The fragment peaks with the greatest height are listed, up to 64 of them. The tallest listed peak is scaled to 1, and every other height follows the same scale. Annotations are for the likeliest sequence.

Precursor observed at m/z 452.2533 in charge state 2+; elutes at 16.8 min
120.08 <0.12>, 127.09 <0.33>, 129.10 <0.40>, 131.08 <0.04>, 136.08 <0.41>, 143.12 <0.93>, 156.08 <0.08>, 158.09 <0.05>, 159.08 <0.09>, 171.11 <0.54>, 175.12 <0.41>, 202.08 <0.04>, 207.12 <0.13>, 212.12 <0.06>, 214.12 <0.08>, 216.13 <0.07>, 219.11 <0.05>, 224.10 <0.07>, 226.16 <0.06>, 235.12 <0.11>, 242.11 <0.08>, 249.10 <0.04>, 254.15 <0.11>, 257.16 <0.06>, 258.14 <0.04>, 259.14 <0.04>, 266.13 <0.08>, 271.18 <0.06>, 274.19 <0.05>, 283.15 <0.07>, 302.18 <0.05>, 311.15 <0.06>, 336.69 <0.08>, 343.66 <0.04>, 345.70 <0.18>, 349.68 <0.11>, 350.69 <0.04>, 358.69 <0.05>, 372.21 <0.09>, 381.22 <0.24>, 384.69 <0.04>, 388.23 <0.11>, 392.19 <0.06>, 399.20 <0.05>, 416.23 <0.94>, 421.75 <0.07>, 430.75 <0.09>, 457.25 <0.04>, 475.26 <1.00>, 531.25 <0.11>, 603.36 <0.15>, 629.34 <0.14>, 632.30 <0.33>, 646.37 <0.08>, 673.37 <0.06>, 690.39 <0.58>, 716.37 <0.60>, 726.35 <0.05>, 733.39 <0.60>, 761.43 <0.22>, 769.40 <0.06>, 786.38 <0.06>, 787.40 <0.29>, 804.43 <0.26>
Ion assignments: no ion series assigned
Sequences that fit: no confident match
Measured neutral mass: 902.492 Da

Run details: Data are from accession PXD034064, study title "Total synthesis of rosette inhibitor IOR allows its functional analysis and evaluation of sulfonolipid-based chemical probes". The study examines the function and protein binding partners of the bacterial sulfonolipid IOR-1A, an inhibitor of rosette formation in the choanoflagellate Salpingoeca rosetta. Synthetic photoaffinity IOR probes were applied to live cells or lysates of S. rosetta and of the bacteria Algoriphagus machipongonensis and Echinicola pacifica. After UV crosslinking, probe-bound proteins were enriched and identified by chemical proteomics. Proteolysis: trypsin.